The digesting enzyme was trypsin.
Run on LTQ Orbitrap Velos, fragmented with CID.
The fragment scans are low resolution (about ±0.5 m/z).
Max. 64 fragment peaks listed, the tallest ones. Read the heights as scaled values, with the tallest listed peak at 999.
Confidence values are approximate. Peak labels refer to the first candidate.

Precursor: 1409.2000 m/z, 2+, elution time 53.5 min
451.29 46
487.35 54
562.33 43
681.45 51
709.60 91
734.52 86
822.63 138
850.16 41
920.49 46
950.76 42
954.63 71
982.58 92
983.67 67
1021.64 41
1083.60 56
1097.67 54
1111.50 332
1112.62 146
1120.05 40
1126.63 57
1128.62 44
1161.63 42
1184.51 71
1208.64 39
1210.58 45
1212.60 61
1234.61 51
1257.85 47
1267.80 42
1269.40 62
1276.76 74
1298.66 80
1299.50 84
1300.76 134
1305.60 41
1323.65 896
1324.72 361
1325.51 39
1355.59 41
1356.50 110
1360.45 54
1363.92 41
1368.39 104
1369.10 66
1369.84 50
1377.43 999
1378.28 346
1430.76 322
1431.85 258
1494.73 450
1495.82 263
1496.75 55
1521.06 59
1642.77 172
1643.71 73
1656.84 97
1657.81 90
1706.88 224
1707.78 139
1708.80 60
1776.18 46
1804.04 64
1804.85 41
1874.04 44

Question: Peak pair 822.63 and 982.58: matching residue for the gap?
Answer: The gap comes to 159.95. The residue that fits is cysteine (C) with carbamidomethylation, residue mass 160.03.

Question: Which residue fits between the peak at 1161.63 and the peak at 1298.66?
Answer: The gap equals 137.03 and corresponds to histidine (H), which has a residue mass of 137.06.

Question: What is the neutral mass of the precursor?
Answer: That works out to 2816.385 Da: (m/z − 1.00728) × 2.

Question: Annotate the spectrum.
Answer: 451.29 (y1+), 1161.63 (y7+), 1298.66 (y8+), 1494.73 (y10+), 1706.88 (y12+), 1128.62 (y16++), 709.60 (b4+), 822.63 (b5+), 982.58 (b6+), 1111.50 (b7+), 1208.64 (b8+), 1323.65 (b9+), 1656.84 (b12+), 1804.04 (b13+), 487.35 (b2-H2O+), 1305.60 (b9-H2O+), 681.45 (a4+), 954.63 (a6+), 1083.60 (a7+), 983.67 (b6+ 13C), 1112.62 (b7+ 13C), 1324.72 (b9+ 13C), 1495.82 (y10+ 13C), 1657.81 (b12+ 13C), 1707.78 (y12+ 13C), 1804.85 (b13+ 13C)

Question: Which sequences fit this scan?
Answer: [iTRAQ8plex]-VTGFLC[Carbamidomethyl]EPDPVHFSEAM[Oxidation]EK[iTRAQ8plex] [0.99]

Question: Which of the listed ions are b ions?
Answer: b4, b5, b6, b7, b8, b9, b12 and b13.